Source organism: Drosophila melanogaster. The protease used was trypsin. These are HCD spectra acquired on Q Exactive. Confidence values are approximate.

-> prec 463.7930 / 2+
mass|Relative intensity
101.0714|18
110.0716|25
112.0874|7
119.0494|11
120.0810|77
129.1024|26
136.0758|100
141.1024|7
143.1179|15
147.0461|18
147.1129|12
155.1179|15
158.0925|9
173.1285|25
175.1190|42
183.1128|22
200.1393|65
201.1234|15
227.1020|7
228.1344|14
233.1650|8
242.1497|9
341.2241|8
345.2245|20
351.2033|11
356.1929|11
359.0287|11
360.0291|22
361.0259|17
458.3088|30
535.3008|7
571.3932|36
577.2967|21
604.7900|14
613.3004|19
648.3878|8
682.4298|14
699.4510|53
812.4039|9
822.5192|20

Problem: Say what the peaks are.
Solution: 175.1190 y_1 +R, 345.2245 y_3 +GL, 458.3088 y_4 +L, 571.3932 y_5 +I, 699.4510 y_6 +Q, 228.1344 b_2 +NL, 356.1929 b_3 +Q, 158.0925 y_1-17, 682.4298 y_6-17, 200.1393 a_2, 101.0714 Imm-Q, 112.0874 Imm-R-17

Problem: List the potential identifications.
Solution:
1. NLQILGLR [99%]

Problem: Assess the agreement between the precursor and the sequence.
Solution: Theoretical m/z 463.7927; mass error +0.6 ppm.

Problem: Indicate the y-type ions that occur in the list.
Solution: y1, y3, y4, y5 and y6.